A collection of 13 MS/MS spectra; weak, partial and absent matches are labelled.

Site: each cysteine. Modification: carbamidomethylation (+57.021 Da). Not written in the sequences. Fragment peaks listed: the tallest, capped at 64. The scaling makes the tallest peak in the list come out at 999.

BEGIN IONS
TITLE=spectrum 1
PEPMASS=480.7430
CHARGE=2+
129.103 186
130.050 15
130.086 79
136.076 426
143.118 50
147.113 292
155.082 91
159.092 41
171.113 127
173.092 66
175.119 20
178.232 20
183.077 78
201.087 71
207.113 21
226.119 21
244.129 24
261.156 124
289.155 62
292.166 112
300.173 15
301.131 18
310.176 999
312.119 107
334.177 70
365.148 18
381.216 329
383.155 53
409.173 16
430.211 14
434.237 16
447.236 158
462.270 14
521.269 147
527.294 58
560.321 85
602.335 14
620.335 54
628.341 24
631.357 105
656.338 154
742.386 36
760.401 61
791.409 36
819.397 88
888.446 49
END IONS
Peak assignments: 147.113 is y1+, 261.156 is y2+, 447.236 is y3+, 560.321 is y4+, 631.357 is y5+, 760.401 is y6+, 201.087 is b2+, 129.103 is y1-H2O+, 130.086 is y1-NH3+, 244.129 is y2-NH3+, 430.211 is y3-NH3+, 742.386 is y6-H2O+, 183.077 is b2-H2O+, 312.119 is b3-H2O+, 383.155 is b4-H2O+, 173.092 is a2+, 159.092 is imm W
Candidates:
  EAEALWNK: 0.99
PTMs: none | Protein: Leucine-rich PPR motif-containing protein, mitochondrial (LOC113497831, A0A7E5VYJ3)

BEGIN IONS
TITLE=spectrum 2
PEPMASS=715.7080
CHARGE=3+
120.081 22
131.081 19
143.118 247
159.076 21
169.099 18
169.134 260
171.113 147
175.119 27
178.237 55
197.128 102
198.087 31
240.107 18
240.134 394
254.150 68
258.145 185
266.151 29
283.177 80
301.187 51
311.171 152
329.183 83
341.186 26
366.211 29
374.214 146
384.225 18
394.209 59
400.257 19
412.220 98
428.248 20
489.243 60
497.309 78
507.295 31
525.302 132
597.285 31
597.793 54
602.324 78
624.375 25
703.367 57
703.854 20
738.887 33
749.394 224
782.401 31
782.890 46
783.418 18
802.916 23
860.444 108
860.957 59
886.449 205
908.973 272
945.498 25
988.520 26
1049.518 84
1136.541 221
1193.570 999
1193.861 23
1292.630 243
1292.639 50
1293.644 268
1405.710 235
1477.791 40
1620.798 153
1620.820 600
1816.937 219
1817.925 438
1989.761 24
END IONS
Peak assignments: 175.119 is y1+, 374.214 is y3+, 489.243 is y4+, 602.324 is y5+, 749.394 is y6+, 886.449 is y7+, 1049.518 is y8+, 1136.541 is y9+, 1193.570 is y10+, 597.285 is y10++, 1292.639 is y11+, 1405.710 is y12+, 703.367 is y12++, 738.887 is y13++, 782.401 is y14++, 1620.820 is y15+, 860.444 is y16++, 1816.937 is y17+, 908.973 is y17++, 171.113 is b2+, 258.145 is b3+, 329.183 is b4+, 525.302 is b6+, 240.134 is b3-H2O+, 311.171 is b4-H2O+, 507.295 is b6-H2O+, 143.118 is a2+, 301.187 is a4+, 497.309 is a6+, 131.081 is int SA-CO, 159.076 is int SA, 169.099 is int AP, 169.134 is int PV-CO, 197.128 is int PV, 254.150 is int PVG, 412.220 is int PVGSA, 120.081 is imm F
Candidates:
  GLSAPVGSALVGSYHFIDQAR: 0.99
PTMs: none | Protein: Probable low-specificity L-threonine aldolase 2 isoform X1 (LOC113492217, A0A7E5VAS6)

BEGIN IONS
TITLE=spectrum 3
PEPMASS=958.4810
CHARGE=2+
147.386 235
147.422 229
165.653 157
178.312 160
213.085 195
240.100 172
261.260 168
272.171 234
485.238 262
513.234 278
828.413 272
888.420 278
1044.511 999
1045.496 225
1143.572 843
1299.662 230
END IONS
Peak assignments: 272.171 is y2+, 888.420 is y7+, 1044.511 is y9+, 1143.572 is y10+, 1299.662 is y12+, 828.413 is y16++, 485.238 is y4-NH3+, 213.085 is int PD, 513.234 is int PDGSGV
Candidates:
  FLPDGSGVVGVAWETEPR: 0.90
PTMs: none | Protein: Acylamino-acid-releasing enzyme (LOC113492196, A0A7E5VAP2)

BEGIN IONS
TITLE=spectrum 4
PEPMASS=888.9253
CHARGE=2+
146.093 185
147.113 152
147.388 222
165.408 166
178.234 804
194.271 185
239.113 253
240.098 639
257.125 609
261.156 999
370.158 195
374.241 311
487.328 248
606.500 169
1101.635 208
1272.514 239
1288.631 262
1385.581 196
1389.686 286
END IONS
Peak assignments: 147.113 is y1+, 261.156 is y2+, 374.241 is y3+, 487.328 is y4+, 1288.631 is y11+, 1389.686 is y12+, 257.125 is b2+, 239.113 is b2-H2O+, 240.098 is b2-NH3+, 370.158 is b3-H2O+, 1272.514 is b11-H2O+
Candidates:
  QQMTNTENVDEIINK: 0.99
PTMs: none | Protein: Interaptin-like (LOC113497557, A0A7E5VX85)

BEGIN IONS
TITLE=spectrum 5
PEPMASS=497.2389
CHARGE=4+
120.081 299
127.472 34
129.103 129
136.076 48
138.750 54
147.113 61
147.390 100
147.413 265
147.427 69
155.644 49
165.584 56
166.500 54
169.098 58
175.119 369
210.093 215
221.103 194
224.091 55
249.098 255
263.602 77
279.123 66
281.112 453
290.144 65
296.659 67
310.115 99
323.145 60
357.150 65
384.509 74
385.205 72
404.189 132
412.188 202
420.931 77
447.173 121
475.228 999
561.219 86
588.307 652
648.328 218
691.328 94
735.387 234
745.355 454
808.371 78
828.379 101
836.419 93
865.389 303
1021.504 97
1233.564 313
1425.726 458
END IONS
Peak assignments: 175.119 is y1+, 290.144 is y2+, 404.189 is y3+, 475.228 is y4+, 588.307 is y5+, 735.387 is y6+, 836.419 is y7+, 1021.504 is y9+, 1425.726 is y13+, 310.115 is b3+, 447.173 is b4+, 224.091 is b4++, 561.219 is b5+, 281.112 is b5++, 828.379 is b8+, 1233.564 is b12-H2O+, 169.098 is int PA, 323.145 is int HGQ, 120.081 is imm F
Candidates:
  HGDHNPAVHGQTFLANDR: 0.99
PTMs: none

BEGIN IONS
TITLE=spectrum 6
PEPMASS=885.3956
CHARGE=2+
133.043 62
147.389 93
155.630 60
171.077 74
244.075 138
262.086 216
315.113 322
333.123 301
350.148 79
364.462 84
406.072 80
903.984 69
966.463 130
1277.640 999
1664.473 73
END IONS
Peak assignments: 966.463 is y8+, 1277.640 is y11+, 262.086 is b2+, 333.123 is b3+, 244.075 is b2-H2O+, 315.113 is b3-H2O+, 133.043 is a1+
Candidates:
  CTACPTLTNNFDDIK: 0.90
PTMs: only the fixed ones | Protein: Dihydropyrimidine dehydrogenase [NADP(+)] (LOC113494686, A0A7E5VKS0)

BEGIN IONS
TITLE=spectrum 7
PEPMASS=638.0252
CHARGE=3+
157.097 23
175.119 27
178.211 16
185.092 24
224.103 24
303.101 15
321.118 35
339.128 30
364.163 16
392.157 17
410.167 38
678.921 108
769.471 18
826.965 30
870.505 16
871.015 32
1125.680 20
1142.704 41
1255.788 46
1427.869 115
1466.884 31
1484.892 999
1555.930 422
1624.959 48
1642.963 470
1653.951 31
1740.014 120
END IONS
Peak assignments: 175.119 is y1+, 1142.704 is y11+, 1255.788 is y12+, 678.921 is y13++, 1427.869 is y14+, 1484.892 is y15+, 1555.930 is y16+, 1642.963 is y17+, 1740.014 is y18+, 870.505 is y18++, 769.471 is y7-NH3+, 1125.680 is y11-NH3+, 1466.884 is y15-H2O+, 1624.959 is y17-H2O+, 339.128 is b4-H2O+, 410.167 is b5-H2O+, 157.097 is int PS-CO, 185.092 is int PS
Candidates:
  DGPSAGATIATALASLALRR: 0.90
PTMs: none | Protein: Lon protease homolog, mitochondrial (LOC113493795, A0A7E5VH18)

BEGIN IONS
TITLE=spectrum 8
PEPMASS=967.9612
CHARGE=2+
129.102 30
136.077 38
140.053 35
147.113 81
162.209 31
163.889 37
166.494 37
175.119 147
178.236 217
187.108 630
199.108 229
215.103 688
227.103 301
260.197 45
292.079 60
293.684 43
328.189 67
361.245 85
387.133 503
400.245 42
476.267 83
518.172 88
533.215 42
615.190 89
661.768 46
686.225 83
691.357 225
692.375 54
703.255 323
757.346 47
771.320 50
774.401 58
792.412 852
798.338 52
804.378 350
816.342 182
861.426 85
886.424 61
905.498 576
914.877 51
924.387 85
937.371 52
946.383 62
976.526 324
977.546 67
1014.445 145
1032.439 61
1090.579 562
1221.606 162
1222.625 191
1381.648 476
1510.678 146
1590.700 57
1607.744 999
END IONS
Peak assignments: 147.113 is y1+, 260.197 is y2+, 361.245 is y3+, 476.267 is y4+, 691.357 is y6+, 792.412 is y7+, 905.498 is y8+, 976.526 is y9+, 1090.579 is y10+, 1221.606 is y11+, 1381.648 is y12+, 1510.678 is y13+, 1607.744 is y14+, 804.378 is y14++, 215.103 is b2+, 328.189 is b3+, 129.102 is y1-H2O+, 774.401 is y7-H2O+, 1590.700 is y14-NH3+, 187.108 is a2+, 199.108 is int PE-CO, 227.103 is int PE, 292.079 is int CM, 387.133 is int PEC, 518.172 is int PECM, 703.255 is int PECMNA
Candidates:
  DVLPECMNAITSQDTIK: 0.99
PTMs: only the fixed ones | Protein: Fanconi anemia group I protein homolog (LOC113492095, A0A7E5VA98)

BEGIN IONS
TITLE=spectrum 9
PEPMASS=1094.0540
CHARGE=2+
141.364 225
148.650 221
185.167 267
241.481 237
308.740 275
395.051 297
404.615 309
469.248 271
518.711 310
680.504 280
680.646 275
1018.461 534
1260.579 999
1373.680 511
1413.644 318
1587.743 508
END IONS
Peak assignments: 1018.461 is y8+, 1260.579 is y10+, 1373.680 is y11+, 1587.743 is y13+, 469.248 is b4-H2O+
Candidates:
  FPLELDVLELCSPELQER: 0.60

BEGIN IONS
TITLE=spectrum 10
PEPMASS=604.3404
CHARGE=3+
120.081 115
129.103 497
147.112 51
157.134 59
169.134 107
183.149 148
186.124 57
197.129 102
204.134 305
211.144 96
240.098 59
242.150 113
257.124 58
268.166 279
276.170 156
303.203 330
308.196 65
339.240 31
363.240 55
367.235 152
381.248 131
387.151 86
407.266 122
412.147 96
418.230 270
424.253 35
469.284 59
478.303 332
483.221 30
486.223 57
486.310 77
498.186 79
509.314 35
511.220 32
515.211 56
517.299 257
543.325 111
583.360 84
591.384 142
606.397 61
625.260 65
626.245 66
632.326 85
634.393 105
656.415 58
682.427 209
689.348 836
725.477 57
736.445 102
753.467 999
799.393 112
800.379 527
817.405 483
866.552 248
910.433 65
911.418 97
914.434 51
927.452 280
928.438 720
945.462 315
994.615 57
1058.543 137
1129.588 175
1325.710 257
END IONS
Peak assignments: 147.112 is y1+, 204.134 is y2+, 303.203 is y3+, 418.230 is y4+, 517.299 is y5+, 632.326 is y6+, 689.348 is y7+, 817.405 is y8+, 945.462 is y9+, 1058.543 is y10+, 1129.588 is y11+, 1325.710 is y13+, 276.170 is b2+, 486.310 is b4+, 583.360 is b5+, 682.427 is b6+, 753.467 is b7+, 866.552 is b8+, 994.615 is b9+, 129.103 is y1-H2O+, 186.124 is y2-H2O+, 799.393 is y8-H2O+, 800.379 is y8-NH3+, 927.452 is y9-H2O+, 928.438 is y9-NH3+, 469.284 is b4-NH3+, 736.445 is b7-NH3+, 725.477 is a7+, 169.134 is int PV-CO, 183.149 is int PL-CO, 197.129 is int PV, 211.144 is int PL, 242.150 is int IQ, 257.124 is int QQ, 268.166 is int PVA, 308.196 is int PLP, 339.240 is int KPL, 381.248 is int LPVA, 387.151 is int GDVD, 407.266 is int PLPV, 478.303 is int PLPVA, 591.384 is int PLPVAI, 120.081 is imm F
Candidates:
  FKPLPVAIQQGDVDVGK: 0.99
PTMs: none | Protein: Uncharacterized protein LOC113494126 isoform X1 (LOC113494126, A0A7E5VIJ3)

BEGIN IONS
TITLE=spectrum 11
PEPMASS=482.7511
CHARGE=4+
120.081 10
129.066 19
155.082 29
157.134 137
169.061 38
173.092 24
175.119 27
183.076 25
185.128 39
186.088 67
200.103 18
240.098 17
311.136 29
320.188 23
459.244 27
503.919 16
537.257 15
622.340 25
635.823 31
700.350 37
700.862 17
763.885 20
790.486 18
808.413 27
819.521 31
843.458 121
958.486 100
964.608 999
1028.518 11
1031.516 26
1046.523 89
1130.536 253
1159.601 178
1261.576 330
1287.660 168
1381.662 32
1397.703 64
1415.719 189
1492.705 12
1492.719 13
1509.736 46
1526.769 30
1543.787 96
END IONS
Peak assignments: 459.244 is y7++, 1046.523 is y8+, 1159.601 is y9+, 1287.660 is y10+, 1415.719 is y11+, 1543.787 is y12+, 185.128 is b2+, 1028.518 is y8-H2O+, 635.823 is y10-NH3++, 1397.703 is y11-H2O+, 1526.769 is y12-NH3+, 763.885 is y12-NH3++, 157.134 is a2+
Candidates:
  AIEAQQQLEREEAERK: 0.90
PTMs: none

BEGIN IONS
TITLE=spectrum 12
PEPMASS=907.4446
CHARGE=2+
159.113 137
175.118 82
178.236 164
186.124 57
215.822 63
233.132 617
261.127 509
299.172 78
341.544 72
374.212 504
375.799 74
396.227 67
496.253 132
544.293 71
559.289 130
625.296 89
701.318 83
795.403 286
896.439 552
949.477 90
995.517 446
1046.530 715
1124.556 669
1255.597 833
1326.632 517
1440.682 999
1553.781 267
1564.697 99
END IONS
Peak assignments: 175.118 is y1+, 496.253 is y4+, 625.296 is y5+, 795.403 is y7+, 896.439 is y8+, 995.517 is y9+, 1124.556 is y10+, 1255.597 is y11+, 1326.632 is y12+, 1440.682 is y13+, 1553.781 is y14+, 261.127 is b2+, 374.212 is b3+, 559.289 is b5+, 233.132 is a2+, 299.172 is int INA
Candidates:
  M[+15.9949]LINAMEVTGIEGTYR: 0.99
PTMs: oxidation on M1

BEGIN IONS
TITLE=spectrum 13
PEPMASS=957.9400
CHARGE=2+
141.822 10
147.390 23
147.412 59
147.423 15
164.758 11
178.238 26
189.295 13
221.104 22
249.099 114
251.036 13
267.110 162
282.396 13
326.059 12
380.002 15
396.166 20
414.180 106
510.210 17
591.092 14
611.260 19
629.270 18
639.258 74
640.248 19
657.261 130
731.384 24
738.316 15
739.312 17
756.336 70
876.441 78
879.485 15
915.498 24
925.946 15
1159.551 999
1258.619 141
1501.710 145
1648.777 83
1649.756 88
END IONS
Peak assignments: 876.441 is y7+, 1159.551 is y10+, 1258.619 is y11+, 1501.710 is y13+, 1648.777 is y14+, 267.110 is b2+, 414.180 is b3+, 657.261 is b5+, 756.336 is b6+, 249.099 is b2-H2O+, 396.166 is b3-H2O+, 510.210 is b4-H2O+, 639.258 is b5-H2O+, 640.248 is b5-NH3+, 738.316 is b6-H2O+, 739.312 is b6-NH3+, 629.270 is a5+
Candidates:
  EHFNEVPGEWQQATSR: 0.90
PTMs: none | Protein: DNA ligase (LOC113494405, A0A7E5VJR0)

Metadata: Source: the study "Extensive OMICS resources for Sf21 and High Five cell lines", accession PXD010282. The study covers Spodoptera frugiperda and Trichoplusia ni. The protease here was trypsin. Peaks come from MaxQuant's processed lists, in which most multiply charged fragments are given as 1+.